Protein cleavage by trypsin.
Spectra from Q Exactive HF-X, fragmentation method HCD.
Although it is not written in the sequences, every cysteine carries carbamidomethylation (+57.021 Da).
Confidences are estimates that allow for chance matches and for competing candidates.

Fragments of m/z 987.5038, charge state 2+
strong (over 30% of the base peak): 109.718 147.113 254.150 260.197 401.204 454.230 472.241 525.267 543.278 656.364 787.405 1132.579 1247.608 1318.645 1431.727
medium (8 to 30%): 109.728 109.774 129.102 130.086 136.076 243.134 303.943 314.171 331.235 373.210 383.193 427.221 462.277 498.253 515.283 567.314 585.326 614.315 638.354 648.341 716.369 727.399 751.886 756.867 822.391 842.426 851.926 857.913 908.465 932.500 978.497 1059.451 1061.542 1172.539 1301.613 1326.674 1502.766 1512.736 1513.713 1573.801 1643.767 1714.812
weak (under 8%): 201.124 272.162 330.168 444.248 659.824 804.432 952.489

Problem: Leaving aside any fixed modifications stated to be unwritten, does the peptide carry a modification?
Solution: Negative.

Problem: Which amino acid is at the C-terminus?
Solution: Lysine, i.e. K.

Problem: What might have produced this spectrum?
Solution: ASLEAAIADAEQRGEMAIK
Estimated confidence: 99%

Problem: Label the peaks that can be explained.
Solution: y1-H2O (129.102), y1-NH3 (130.086), y1 (147.113), internal SL (201.124), internal LE (243.134), b3-H2O (254.150), y2 (260.197), b3 (272.162), internal LEA (314.171), internal SLE (330.168), y3 (331.235), a4 (373.210), b4-H2O (383.193), b4 (401.204), a5 (444.248), b5-H2O (454.230), y4 (462.277), b5 (472.241), a6 (515.283), b6-H2O (525.267), b6 (543.278), b7-H2O (638.354), y6 (648.341), b7 (656.364), y12^2 (659.824), y13^2 (716.369), b8 (727.399), y14^2 (751.886), b15^2 (756.867), y15^2 (787.405), b16^2 (822.391), b9 (842.426), y16^2 (851.926), b17^2 (857.913), y17^2 (908.465), y8 (932.500), precursor-H2O^2 (978.497), y9 (1061.542), y10 (1132.579), y11 (1247.608), y12-NH3 (1301.613), y12 (1318.645), b13 (1326.674), y13 (1431.727), y14 (1502.766), b15 (1512.736), y15 (1573.801), b16 (1643.767), b17 (1714.812)